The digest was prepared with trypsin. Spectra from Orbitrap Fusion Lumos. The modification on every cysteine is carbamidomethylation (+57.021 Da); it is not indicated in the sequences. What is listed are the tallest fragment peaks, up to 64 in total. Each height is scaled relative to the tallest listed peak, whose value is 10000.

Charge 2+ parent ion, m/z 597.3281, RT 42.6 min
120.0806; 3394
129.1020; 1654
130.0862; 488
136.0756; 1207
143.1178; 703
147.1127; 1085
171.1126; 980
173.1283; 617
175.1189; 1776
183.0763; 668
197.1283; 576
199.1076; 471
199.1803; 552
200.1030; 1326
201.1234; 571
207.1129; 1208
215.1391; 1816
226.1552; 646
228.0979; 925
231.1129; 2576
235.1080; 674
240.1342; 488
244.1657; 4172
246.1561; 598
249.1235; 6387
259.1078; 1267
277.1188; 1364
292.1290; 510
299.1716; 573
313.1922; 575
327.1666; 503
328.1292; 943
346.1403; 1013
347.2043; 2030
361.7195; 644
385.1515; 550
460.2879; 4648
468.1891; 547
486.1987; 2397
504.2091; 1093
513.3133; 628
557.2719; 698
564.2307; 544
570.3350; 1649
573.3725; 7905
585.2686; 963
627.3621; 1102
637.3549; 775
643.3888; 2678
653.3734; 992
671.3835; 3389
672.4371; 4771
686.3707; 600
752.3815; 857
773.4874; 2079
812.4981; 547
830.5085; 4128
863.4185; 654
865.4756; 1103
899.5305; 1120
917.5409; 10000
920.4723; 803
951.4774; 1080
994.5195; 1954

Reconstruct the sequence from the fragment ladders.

Charge 2+ and m/z 597.3281 put the neutral mass of the precursor at 1192.642 Da.

y ions read from the C-terminal end; the starting point is water plus a proton (19.018):
y1 175.1189: +156.1011 = R
y2 246.1561: +71.0372 = A
y3 347.2043: +101.0482 = T
y4 460.2879: +113.0836 = L/I
y5 573.3725: +113.0846 = L/I
y6 672.4371: +99.0646 = V
y7 773.4874: +101.0503 = T
y8 830.5085: +57.0211 = G
y9 917.5409: +87.0324 = S
Gap from the last y ion to MH+: 276.11 = a gap that may be E + F (this step gives no order)

What the steps support is [276.11 Da]SGTVLLTAR; they leave the rest open. Leu and Ile weigh the same, so both are written L.

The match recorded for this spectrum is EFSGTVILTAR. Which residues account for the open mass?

276.11 Da is EF, whose residues add up to 276.111.
Peptide mass: 1192.645 Da (calculated).

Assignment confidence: 99%
Peaks accounted for: 120.0806 imm. F; 173.1283 int(TV-CO); 175.1189 y1; 197.1283 int(LT-H2O); 201.1234 int(TV); 207.1129 int(FS-CO); 215.1391 int(LT); 235.1080 int(FS); 246.1561 y2; 249.1235 a2; 259.1078 b2-H2O; 277.1188 b2; 292.1290 int(FSG); 346.1403 b3-H2O; 347.2043 y3; 460.2879 y4; 504.2091 b5-H2O; 573.3725 y5; 672.4371 y6; 773.4874 y7; 812.4981 y8-H2O; 830.5085 y8; 899.5305 y9-H2O; 917.5409 y9